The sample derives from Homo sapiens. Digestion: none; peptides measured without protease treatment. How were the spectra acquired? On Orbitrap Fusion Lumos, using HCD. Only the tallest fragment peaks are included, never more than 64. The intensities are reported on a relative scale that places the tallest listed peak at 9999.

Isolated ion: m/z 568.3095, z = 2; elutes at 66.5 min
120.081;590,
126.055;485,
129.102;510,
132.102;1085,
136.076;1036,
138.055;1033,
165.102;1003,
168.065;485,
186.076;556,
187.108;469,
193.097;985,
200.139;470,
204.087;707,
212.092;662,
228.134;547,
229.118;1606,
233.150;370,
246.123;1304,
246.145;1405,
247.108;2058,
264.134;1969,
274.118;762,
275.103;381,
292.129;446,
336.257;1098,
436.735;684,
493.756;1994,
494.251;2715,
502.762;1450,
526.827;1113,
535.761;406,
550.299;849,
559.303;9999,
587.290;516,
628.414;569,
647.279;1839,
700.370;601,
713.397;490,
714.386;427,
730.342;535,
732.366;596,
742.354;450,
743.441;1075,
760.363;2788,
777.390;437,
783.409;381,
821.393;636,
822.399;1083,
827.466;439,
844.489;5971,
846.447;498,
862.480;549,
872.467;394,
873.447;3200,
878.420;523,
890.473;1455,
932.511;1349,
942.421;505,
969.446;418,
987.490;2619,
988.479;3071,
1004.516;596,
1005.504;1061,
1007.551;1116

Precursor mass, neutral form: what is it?
By the relation M = (m/z − 1.00728) × 2, M is 1134.604 Da.

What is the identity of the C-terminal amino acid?
Residue: leucine or isoleucine (L/I).

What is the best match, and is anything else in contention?
QYTDRLLNI
How sure: very strong, 99%
Close rivals: none close

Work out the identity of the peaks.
[(132.102, "y1"), (246.145, "y2"), (628.414, "y5"), (743.441, "y6"), (844.489, "y7"), (1007.551, "y8"), (292.129, "b2"), (777.390, "b6"), (890.473, "b7"), (1004.516, "b8"), (502.762, "b8^2"), (228.134, "y2-H2O"), (229.118, "y2-NH3"), (827.466, "y7-NH3"), (274.118, "b2-H2O"), (275.103, "b2-NH3"), (647.279, "b5-NH3"), (760.363, "b6-NH3"), (872.467, "b7-H2O"), (873.447, "b7-NH3"), (436.735, "b7-H2O^2"), (987.490, "b8-NH3"), (493.756, "b8-H2O^2"), (494.251, "b8-NH3^2"), (264.134, "a2"), (862.480, "a7"), (559.303, "parent-H2O^2"), (136.076, "imm(Y)")]

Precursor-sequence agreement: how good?
The calculated m/z comes out at 568.3089, for an error of +1.0 ppm.

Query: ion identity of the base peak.
The m/z 559.303 peak is parent-H2O^2, meaning the whole peptide after loss of water.

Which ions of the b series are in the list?
b2, b6, b7 and b8.

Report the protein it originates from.
Carboxypeptidase N subunit 2 (CPN2, P22792), residues 412 to 420.